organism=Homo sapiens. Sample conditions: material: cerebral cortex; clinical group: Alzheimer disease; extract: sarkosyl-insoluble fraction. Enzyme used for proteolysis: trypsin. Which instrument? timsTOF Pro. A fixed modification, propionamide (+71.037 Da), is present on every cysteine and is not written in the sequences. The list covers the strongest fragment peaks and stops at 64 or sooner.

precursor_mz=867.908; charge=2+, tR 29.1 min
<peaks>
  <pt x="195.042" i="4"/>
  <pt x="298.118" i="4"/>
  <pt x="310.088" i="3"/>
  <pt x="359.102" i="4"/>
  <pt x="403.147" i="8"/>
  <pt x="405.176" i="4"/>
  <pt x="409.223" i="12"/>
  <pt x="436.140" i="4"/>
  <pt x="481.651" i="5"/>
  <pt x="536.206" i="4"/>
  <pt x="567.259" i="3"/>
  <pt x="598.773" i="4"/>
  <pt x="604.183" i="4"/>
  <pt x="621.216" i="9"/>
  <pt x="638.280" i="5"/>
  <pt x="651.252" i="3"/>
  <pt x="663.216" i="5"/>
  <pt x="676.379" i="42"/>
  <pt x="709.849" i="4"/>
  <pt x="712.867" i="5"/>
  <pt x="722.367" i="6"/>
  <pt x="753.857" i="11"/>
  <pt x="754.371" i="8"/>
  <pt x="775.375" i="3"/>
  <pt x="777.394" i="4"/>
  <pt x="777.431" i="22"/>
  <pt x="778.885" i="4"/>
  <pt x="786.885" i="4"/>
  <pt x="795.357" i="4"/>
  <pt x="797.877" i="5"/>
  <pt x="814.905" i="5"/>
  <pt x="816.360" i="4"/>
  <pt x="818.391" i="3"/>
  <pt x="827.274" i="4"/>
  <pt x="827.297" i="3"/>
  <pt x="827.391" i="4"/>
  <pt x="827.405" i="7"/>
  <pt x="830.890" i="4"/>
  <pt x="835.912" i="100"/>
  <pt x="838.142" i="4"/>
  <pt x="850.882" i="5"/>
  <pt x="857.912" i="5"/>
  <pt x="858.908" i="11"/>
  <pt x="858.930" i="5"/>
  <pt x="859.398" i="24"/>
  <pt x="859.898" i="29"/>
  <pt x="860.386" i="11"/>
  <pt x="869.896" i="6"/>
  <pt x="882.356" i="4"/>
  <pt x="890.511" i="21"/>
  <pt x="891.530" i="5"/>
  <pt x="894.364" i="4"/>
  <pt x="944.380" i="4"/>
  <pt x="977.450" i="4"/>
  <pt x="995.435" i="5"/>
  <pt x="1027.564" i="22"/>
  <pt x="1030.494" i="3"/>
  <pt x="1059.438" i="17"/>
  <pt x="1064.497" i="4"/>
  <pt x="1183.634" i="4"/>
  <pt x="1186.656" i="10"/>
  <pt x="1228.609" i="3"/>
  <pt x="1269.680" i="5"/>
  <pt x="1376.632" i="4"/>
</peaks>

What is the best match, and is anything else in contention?
NNCM[Oxidation]ASHLTPAVYAR (almost certain, 99%)

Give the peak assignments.
b3 at 403.147, y3 at 409.223, b5-NH3 at 604.183, b5 at 621.216, y6 at 676.379, y13++ at 753.857, y7 at 777.431, b7-H2O at 827.297, parent-CH4SO++ at 835.912, parent-H2O++ at 858.908, parent-NH3++ at 859.398, parent-NH3++ M+1 at 859.898, y8 at 890.511, b9-CH4SO at 995.435, y9 at 1027.564, b9 at 1059.438

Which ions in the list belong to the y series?
y3, y6, y7, y8, y9 and y13.

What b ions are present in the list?
b3, b5 and b9.